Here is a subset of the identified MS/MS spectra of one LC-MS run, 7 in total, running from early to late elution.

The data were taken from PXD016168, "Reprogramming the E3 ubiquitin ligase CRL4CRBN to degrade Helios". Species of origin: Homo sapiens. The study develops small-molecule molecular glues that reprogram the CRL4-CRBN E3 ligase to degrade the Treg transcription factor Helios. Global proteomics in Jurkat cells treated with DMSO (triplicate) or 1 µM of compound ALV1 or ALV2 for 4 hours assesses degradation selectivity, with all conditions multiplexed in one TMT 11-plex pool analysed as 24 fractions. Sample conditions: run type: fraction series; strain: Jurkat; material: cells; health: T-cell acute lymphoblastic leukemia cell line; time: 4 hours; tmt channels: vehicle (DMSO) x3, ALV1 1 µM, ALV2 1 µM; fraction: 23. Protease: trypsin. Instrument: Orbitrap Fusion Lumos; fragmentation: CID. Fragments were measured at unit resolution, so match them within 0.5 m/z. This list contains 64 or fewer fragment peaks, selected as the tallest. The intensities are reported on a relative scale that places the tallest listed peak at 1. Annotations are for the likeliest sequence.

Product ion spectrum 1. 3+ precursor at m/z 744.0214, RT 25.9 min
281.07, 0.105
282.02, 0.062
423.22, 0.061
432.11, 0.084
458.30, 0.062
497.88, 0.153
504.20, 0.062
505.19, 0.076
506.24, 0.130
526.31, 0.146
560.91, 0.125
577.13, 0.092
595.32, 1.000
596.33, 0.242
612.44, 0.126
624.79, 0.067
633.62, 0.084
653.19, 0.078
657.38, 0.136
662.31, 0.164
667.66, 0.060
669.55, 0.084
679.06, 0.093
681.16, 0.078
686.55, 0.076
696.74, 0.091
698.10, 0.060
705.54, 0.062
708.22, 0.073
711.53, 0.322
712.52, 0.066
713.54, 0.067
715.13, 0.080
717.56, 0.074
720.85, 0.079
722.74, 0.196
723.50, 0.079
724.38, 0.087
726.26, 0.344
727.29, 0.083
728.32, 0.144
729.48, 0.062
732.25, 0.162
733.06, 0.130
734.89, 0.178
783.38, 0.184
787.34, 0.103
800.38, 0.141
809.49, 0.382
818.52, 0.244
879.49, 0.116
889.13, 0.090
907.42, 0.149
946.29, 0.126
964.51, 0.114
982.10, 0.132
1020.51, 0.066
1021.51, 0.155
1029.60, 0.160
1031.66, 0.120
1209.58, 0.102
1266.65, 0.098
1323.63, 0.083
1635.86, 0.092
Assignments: y_8 595.32 | y_11 +PSQ 907.42 | y_12 +G 964.51 | y_13 +G 1021.51 | b_4 458.30 | b_6 +PG 612.44 | b_8 +GG 726.26 | b_9 +G 783.38 | b_12(2+) +PGG 497.88 | b_13(2+) +G 526.31 | b_15 +SA 1209.58 | b_16 +G 1266.65 | b_16(2+) 633.62 | b_17 +G 1323.63 | b_17(2+) 662.31 | b_20 +PSQ 1635.86 | b_20(2+) 818.52 | b_26(2+) 1029.60 | b_14-H2O(2+) 560.91 | b_16-H2O(2+) 624.79 | b_20-H2O(2+) 809.49 | b_26-H2O(2+) 1020.51 | y_8 isotope 596.33 | b_8 isotope 727.29
Interpretation: [TMT6plex]-GGGGPGGGGPGGGSAGGPSQPPGGGGPG
Assignment confidence: 90%
Monoisotopic mass: 2229.0362 Da; Intensity explained: 52%; Protein's organism: Homo sapiens; Precursor neutral mass: 2229.042 Da; Cleavage: one end was not made by the enzyme

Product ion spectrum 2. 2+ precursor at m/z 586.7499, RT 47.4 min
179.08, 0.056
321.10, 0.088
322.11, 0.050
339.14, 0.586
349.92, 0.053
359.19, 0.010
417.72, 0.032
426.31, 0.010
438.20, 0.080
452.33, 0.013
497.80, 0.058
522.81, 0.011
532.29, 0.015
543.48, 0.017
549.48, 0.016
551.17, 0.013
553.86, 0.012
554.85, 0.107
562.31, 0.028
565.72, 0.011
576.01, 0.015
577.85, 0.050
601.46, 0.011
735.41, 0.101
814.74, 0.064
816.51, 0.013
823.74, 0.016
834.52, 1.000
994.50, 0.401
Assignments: y_1 +C[Carbamidomethyl] 179.08 | y_2 +C[Carbamidomethyl] 339.14 | y_3 +V 438.20 | b_5 735.41 | b_6 +V 834.52 | b_7 +C[Carbamidomethyl] 994.50 | y_2-H2O 321.10 | b_6-H2O 816.51 | precursor-H2O(2+) 577.85
Interpretation: [TMT6plex]-EGGDFVC[Carbamidomethyl]C[Carbamidomethyl]
Assignment confidence: 98%
Monoisotopic mass: 1171.4841 Da; Intensity explained: 81%; Protein's organism: Homo sapiens; Precursor neutral mass: 1171.485 Da; Cleavage: one end was not made by the enzyme

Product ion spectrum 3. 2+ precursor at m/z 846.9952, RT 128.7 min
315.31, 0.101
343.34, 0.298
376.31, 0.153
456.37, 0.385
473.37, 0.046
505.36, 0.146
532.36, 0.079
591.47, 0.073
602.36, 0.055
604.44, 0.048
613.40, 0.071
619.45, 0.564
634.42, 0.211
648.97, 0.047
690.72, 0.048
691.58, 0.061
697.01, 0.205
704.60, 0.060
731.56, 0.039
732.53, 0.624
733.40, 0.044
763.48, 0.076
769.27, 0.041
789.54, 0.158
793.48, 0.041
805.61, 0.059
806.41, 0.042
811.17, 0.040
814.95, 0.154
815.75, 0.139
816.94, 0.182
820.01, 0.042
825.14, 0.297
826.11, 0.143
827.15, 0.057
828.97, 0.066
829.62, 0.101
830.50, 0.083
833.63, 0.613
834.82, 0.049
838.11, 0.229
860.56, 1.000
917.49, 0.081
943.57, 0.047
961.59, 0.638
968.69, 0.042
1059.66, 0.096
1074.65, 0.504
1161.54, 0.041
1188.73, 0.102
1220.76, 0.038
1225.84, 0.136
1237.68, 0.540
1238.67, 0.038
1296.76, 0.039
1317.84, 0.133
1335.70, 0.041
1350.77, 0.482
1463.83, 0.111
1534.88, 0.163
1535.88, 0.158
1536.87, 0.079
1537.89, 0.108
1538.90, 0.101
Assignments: y_1 +K[TMT6plex] 376.31 | y_2 +E 505.36 | y_3 +Q[Deamidated] 634.42 | y_4 +E 763.48 | y_5 +P 860.56 | y_6 +T 961.59 | y_7 +L 1074.65 | y_8 +Y 1237.68 | y_9 +L 1350.77 | b_1 +[TMT6plex]-I 343.34 | b_2 +L 456.37 | b_3 +Y 619.45 | b_4 +L 732.53 | b_5 +T 833.63 | b_7 +PE 1059.66 | b_8 +Q[Deamidated] 1188.73 | b_9 +E 1317.84 | y_6-H2O 943.57 | y_8-NH3 1220.76 | a_1 315.31 | a_3 591.47 | a_4 704.60 | a_5 805.61 | precursor-H2O(2+) 838.11 | b_4 isotope 733.40 | b_5 isotope 834.82 | y_8 isotope 1238.67
Interpretation: [TMT6plex]-ILYLTPEQ[Deamidated]EK[TMT6plex]
Assignment confidence: 99%
Monoisotopic mass: 1691.9751 Da; Intensity explained: 68%; Protein's organism: Homo sapiens; Precursor neutral mass: 1691.976 Da

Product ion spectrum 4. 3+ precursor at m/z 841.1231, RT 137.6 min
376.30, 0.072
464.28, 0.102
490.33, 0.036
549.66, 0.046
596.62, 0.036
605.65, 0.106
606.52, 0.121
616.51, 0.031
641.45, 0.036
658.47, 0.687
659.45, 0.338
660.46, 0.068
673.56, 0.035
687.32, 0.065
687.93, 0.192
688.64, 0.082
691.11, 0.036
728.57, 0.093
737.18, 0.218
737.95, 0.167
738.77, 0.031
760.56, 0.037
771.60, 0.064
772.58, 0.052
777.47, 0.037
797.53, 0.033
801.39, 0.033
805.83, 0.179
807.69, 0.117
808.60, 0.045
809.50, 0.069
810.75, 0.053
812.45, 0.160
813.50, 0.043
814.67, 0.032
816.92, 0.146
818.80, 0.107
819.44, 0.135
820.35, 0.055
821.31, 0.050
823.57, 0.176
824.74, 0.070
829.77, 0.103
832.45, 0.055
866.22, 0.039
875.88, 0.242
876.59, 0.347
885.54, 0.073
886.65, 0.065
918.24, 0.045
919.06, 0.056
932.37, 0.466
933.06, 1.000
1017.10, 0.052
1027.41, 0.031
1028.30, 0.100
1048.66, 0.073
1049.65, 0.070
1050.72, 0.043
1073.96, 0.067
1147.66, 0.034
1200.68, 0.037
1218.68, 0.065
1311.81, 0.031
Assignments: y_1 +K[TMT6plex] 376.30 | y_2 +N 490.33 | y_4 +PA 658.47 | y_5 +L 771.60 | y_6 +N 885.54 | y_7 +Y 1048.66 | y_8 +V 1147.66 | y_12(2+) 819.44 | y_15(3+) +QC[Carbamidomethyl]H 688.64 | b_8(2+) 605.65 | b_9(2+) +Y 687.32 | b_10(2+) +V 737.18 | b_11(2+) +Y 818.80 | b_12(2+) +N 875.88 | b_13(2+) +L 932.37 | y_4-NH3 641.45 | y_4 isotope 659.45
Interpretation: [TMT6plex]-MPQC[Carbamidomethyl]HTLLYVYNLPANK[TMT6plex] selected as M+1
Assignment confidence: 95%
Monoisotopic mass: 2519.3435 Da; Intensity explained: 38%; Protein's organism: Homo sapiens; Precursor neutral mass: 2520.347 Da (M+1 peak)

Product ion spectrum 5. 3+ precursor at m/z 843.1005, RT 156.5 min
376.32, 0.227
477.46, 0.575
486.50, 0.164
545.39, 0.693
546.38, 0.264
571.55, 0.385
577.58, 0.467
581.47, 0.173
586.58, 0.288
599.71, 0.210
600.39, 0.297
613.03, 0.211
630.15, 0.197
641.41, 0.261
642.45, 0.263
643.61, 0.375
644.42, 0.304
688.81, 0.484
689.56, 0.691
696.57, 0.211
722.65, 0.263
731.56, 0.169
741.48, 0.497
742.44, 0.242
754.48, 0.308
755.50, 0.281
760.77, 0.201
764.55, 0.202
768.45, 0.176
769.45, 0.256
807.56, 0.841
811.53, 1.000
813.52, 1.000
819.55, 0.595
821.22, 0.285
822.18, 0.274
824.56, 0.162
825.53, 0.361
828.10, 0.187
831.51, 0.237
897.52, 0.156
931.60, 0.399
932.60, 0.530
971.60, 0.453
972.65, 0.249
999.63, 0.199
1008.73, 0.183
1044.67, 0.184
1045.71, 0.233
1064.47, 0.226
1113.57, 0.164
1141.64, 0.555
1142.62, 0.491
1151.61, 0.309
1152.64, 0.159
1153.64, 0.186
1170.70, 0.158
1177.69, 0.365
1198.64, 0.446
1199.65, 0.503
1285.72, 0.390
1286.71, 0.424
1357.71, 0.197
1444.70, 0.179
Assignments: y_6 768.45 | y_7 +E 897.52 | y_8 +F 1044.67 | y_9 +P 1141.64 | y_9(2+) 571.55 | y_10 +G 1198.64 | y_10(2+) 599.71 | y_11 +S 1285.72 | y_11(2+) 643.61 | y_13(2+) +SA 722.65 | b_3 +[TMT6plex]-DSI 545.39 | b_4 +P 642.45 | b_5 +V 741.48 | b_7 +TE 971.60 | b_7(2+) 486.50 | b_9(2+) +LS 586.58 | b_18(2+) 1064.47 | b_6-H2O 824.56 | b_9-H2O 1153.64 | b_10-H2O(2+) 613.03 | b_3 isotope 546.38 | b_7 isotope 972.65 | y_9 isotope 1142.62
Interpretation: [TMT6plex]-DSIPVTELSASGPFES[Formyl]HDLLR
Assignment confidence: 85%
Runners-up: none of these [15%]
Monoisotopic mass: 2526.2805 Da; Intensity explained: 34%; Protein's organism: Homo sapiens; Precursor neutral mass: 2526.280 Da

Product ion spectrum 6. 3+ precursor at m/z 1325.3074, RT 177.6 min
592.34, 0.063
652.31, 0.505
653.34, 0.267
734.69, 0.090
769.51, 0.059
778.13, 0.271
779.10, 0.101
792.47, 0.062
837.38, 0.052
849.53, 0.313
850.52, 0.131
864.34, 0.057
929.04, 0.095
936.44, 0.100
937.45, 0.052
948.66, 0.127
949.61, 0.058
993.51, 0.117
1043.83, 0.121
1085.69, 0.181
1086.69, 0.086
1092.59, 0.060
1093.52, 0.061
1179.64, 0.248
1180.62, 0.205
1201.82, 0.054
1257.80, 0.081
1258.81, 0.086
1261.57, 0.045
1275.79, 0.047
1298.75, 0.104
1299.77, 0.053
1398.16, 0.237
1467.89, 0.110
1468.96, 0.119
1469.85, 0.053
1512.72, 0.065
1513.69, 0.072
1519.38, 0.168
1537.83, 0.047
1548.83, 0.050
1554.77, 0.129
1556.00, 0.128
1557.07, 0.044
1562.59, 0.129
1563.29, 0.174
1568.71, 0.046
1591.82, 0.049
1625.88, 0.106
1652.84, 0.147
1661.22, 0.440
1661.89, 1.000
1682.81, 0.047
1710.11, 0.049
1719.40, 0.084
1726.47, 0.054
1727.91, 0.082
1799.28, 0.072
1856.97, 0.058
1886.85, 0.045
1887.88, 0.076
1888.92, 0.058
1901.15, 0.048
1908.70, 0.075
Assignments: y_3 +SEK[TMT6plex] 592.34 | y_5 +SL 792.47 | y_6 +G 849.53 | y_7 +V 948.66 | y_8 +H 1085.69 | y_10 +GD 1257.80 | y_12 +PL 1467.89 | y_12(2+) 734.69 | y_13 +S 1554.77 | y_13(2+) 778.13 | y_18(2+) 1043.83 | y_29(2+) 1661.22 | b_4 652.31 | b_6 +GQ 837.38 | b_7 +V 936.44 | b_8 +G 993.51 | b_9 +W 1179.64 | b_15 1886.85 | b_26(2+) 1512.72 | b_27(2+) +V 1562.59 | y_13-NH3 1537.83 | y_14-NH3 1652.84 | a_10 1298.75 | b_4 isotope 653.34 | y_6 isotope 850.52 | b_7 isotope 937.45 | y_7 isotope 949.61 | y_8 isotope 1086.69 | b_9 isotope 1180.62 | y_12 isotope 1468.96
Interpretation: [TMT6plex]-GSYN[Deamidated]GQVGWFPSNYVTEEGDSPLGDHVGSLSEK[TMT6plex] selected as M+2
Assignment confidence: 90%
Monoisotopic mass: 3970.8903 Da; Intensity explained: 56%; Protein's organism: Homo sapiens; Precursor neutral mass: 3972.900 Da (M+2 peak)

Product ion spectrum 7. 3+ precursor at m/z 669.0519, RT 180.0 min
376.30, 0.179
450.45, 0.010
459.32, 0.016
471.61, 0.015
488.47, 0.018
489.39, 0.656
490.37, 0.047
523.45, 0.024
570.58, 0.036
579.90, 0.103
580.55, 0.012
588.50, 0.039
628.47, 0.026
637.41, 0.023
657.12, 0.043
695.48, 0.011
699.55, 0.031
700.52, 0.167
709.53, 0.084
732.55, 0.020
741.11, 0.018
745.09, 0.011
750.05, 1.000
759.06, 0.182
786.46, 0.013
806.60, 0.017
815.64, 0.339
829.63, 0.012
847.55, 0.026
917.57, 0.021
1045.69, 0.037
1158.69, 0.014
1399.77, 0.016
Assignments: y_1 +K[TMT6plex] 376.30 | y_2 +L 489.39 | y_3 +V 588.50 | y_5 +GS 732.55 | y_6 +N[Deamidated] 847.55 | b_4 699.55 | b_6 +SM 917.57 | b_7 +Q 1045.69 | b_7(2+) 523.45 | b_8 +I 1158.69 | b_8(2+) 579.90 | b_9(2+) +N[Deamidated] 637.41 | b_12(2+) +GSV 759.06 | b_13(2+) +L 815.64 | b_9-H2O(2+) 628.47 | b_10-H2O(2+) 657.12 | b_11-H2O(2+) 700.52 | b_12-H2O(2+) 750.05 | b_11(2+) or y_11-H2O(2+) 709.53 | y_2 isotope 490.37
Interpretation: [TMT6plex]-NLIESMQIN[Deamidated]GSVLK[TMT6plex]
Assignment confidence: 99%
Monoisotopic mass: 2004.1331 Da; Intensity explained: 94%; Protein's organism: Homo sapiens; Precursor neutral mass: 2004.134 Da